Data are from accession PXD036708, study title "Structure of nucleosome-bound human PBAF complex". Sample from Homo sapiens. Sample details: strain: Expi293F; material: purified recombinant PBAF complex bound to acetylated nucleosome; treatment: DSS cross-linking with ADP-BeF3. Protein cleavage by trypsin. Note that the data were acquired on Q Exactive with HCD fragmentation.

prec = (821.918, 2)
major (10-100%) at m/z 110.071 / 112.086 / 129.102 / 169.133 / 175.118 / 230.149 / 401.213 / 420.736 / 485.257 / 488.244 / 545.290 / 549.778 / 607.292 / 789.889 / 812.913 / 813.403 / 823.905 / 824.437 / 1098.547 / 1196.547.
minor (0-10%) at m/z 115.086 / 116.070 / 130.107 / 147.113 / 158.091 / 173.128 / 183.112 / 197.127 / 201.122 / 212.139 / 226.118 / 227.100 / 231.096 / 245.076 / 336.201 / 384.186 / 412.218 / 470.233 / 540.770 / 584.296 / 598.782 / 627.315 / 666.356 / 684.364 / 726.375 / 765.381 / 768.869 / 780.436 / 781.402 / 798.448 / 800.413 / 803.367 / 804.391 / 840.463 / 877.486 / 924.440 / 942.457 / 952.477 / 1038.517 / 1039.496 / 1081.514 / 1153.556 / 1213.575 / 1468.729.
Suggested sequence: ISTKN[+0.9840]EEPVRSPER
Match probability: 99%
PTMs: deamidation on N5; Elemental formula: C68H115N21O26; Cleavages seen: 9 of 13; Protein: SWI/SNF complex subunit SMARCC1 (SMARCC1, Q92922); Residues: 300-313; Neutral mass: 1641.821 Da; Stretches of unproven order: T3-K4, P8-R10, P12-E13
Ion assignments:
ion	m/z
imm(R-NH3)	112.086
y1-NH3	158.091
PV-CO internal	169.133
a2	173.128
y1	175.118
b2-H2O	183.112
PV internal	197.127
b2	201.122
TK-H2O internal	212.139
EP internal	227.100
TK internal	230.149
N[+0.9840]E internal	245.076
y3-NH3	384.186
y3	401.213
y7²⁺	420.736
y4-H2O	470.233
y8²⁺	485.257
y4	488.244
y9-H2O²⁺	540.770
b5	545.290
y9²⁺	549.778
y10-NH3²⁺	598.782
y10²⁺	607.292
y5-NH3	627.315
PVRSPE internal	666.356
y13²⁺	765.381
b7	803.367
parent-H2O²⁺	812.913
parent-NH3²⁺	813.403
y7	840.463
y8-NH3	952.477
y9-NH3	1081.514
y9	1098.547
y10-NH3	1196.547
y10	1213.575
b13	1468.729